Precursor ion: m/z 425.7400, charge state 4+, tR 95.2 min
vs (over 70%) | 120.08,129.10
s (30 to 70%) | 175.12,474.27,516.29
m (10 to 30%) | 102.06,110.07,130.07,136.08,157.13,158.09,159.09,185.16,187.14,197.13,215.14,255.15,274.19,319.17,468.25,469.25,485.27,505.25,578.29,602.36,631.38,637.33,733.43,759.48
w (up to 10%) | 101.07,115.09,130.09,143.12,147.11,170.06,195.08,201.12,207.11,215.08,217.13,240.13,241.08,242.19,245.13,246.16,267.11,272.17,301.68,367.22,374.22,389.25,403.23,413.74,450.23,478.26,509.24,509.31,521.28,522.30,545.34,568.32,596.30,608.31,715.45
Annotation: 175.12 -> y1, 474.27 -> y4, 274.19 -> y2, 602.36 -> y5, 215.14 -> a2, 102.06 -> a1, 485.27 -> internal-LKDQ, 158.09 -> y1-NH3, 468.25 -> b4-H2O, 478.26 -> y8-H2O(2+), 596.30 -> b5-H2O, 715.45 -> y6, 403.23 -> y3, 101.07 -> immonium Q, 413.74 -> y7-H2O(2+), 301.68 -> y5(2+)
ID: ELKDQIEELKAEVR
Confidence: highly likely, 90%
Formula: C73H126N20O26
Monoisotopic mass: 1698.9152 Da
Precursor error: +9.2 ppm
Share of listed intensity explained: 27%
Bond coverage: 6 of 13
Precursor neutral mass: 1698.931 Da

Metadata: Sample origin: Homo sapiens. Recorded for this sample: material: primary fibroblasts; treatment: untreated control; extract: cytoplasmic fraction; method: LC-MS/MS data-dependent, Q Exactive, label-free. Digestion was done with trypsin. Precursors were fragmented using HCD.